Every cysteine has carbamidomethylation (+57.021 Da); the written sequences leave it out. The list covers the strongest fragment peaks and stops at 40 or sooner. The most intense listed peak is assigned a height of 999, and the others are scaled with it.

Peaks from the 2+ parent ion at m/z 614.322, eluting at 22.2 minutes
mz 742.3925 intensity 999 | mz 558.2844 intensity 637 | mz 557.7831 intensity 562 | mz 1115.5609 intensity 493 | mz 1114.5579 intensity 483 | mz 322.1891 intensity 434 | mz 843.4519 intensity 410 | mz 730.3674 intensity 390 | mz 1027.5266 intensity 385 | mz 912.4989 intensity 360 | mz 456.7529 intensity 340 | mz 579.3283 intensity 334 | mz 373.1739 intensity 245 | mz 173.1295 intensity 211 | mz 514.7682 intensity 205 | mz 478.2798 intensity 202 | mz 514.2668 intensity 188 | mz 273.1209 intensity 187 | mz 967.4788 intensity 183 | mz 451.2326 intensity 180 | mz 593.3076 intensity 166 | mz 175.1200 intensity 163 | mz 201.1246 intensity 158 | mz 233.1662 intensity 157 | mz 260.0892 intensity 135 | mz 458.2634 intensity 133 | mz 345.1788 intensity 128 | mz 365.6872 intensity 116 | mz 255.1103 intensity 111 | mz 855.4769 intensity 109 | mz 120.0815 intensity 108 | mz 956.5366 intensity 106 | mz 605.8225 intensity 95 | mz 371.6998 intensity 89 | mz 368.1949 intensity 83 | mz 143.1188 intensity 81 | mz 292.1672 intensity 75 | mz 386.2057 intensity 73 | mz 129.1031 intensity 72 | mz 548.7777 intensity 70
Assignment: ISDGIYKEFR (99%)
Modified residues: none
Backbone bonds with an ion: 9 of 9
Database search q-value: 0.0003
What each peak is:
mz 742.3925 intensity 999 (y5) | mz 558.2844 intensity 637 (y9++ iso1) | mz 557.7831 intensity 562 (y9++) | mz 1115.5609 intensity 493 (y9 iso1) | mz 1114.5579 intensity 483 (y9) | mz 322.1891 intensity 434 (y2) | mz 843.4519 intensity 410 (?) | mz 730.3674 intensity 390 (?) | mz 1027.5266 intensity 385 (y8) | mz 912.4989 intensity 360 (y7) | mz 456.7529 intensity 340 (y7++) | mz 579.3283 intensity 334 (y4) | mz 373.1739 intensity 245 (b4) | mz 173.1295 intensity 211 (a2) | mz 514.7682 intensity 205 (y8++ iso1) | mz 478.2798 intensity 202 (?) | mz 514.2668 intensity 188 (y8++) | mz 273.1209 intensity 187 (?) | mz 967.4788 intensity 183 (?) | mz 451.2326 intensity 180 (y3) | mz 593.3076 intensity 166 (?) | mz 175.1200 intensity 163 (y1) | mz 201.1246 intensity 158 (b2) | mz 233.1662 intensity 157 (?) | mz 260.0892 intensity 135 (internal SDG) | mz 458.2634 intensity 133 (?) | mz 345.1788 intensity 128 (a4) | mz 365.6872 intensity 116 (?) | mz 255.1103 intensity 111 (?) | mz 855.4769 intensity 109 (y6) | mz 120.0815 intensity 108 (imm F) | mz 956.5366 intensity 106 (?) | mz 605.8225 intensity 95 (?) | mz 371.6998 intensity 89 (y5++) | mz 368.1949 intensity 83 (?) | mz 143.1188 intensity 81 (?) | mz 292.1672 intensity 75 (internal YK) | mz 386.2057 intensity 73 (?) | mz 129.1031 intensity 72 (?) | mz 548.7777 intensity 70 (y9-H2O++)
Probable second peptide in the scan: GNTIIHDFGVR, 2+, precursor 614.83. Ions: 273.12 = b3 | 386.21 = b4 | 478.28 = y4 | 593.31 = y5 | 730.37 = y6 | 843.45 = y7 | 956.54 = y8

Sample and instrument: Source organism: Candidatus Kuenenia stuttgartensis. Sample details: run type: fraction series; strain: CSTR1; material: cell extract; extract: size exclusion fraction F3 (0.5 mL); fraction: F3. Digestion: trypsin. These are HCD spectra acquired on Orbitrap Fusion.